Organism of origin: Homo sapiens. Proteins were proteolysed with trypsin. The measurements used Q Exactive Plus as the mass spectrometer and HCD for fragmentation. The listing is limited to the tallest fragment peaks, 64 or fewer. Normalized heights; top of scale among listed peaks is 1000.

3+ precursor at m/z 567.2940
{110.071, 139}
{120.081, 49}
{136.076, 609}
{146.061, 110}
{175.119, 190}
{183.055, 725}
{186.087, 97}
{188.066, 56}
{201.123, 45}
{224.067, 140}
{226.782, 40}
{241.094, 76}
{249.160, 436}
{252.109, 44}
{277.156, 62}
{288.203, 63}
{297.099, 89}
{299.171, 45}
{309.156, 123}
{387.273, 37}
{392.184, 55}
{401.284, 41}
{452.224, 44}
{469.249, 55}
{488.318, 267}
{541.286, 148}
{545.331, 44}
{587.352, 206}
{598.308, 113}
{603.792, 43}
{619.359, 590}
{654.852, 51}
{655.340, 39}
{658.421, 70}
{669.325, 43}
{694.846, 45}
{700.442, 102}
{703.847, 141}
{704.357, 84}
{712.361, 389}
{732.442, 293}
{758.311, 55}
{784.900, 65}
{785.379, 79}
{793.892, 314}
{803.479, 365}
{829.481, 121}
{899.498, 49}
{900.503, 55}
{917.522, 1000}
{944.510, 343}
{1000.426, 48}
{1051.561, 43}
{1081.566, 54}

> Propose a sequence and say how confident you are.
LYDLNHN[Deamidated]EIGELIR - high, 99%

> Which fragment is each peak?
imm(H)	110.071
imm(Y)	136.076
y1	175.119
a2	249.160
int NH	252.109
b2	277.156
y2	288.203
b3	392.184
y3	401.284
y9 2+	541.286
y5	587.352
y10 2+	598.308
y11 2+	654.852
y6	700.442
y12-NH3 2+	703.847
y12 2+	712.361
y13-H2O 2+	784.900
y13-NH3 2+	785.379
y13 2+	793.892
y7	829.481
y8	944.510
b8	1000.426
y9	1081.566

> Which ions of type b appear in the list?
b2, b3 and b8.

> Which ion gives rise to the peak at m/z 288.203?
m/z: 288.203 | Ion: y2 | Description: the last 2 residues (IR), charge 1+

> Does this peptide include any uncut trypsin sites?
No missed sites.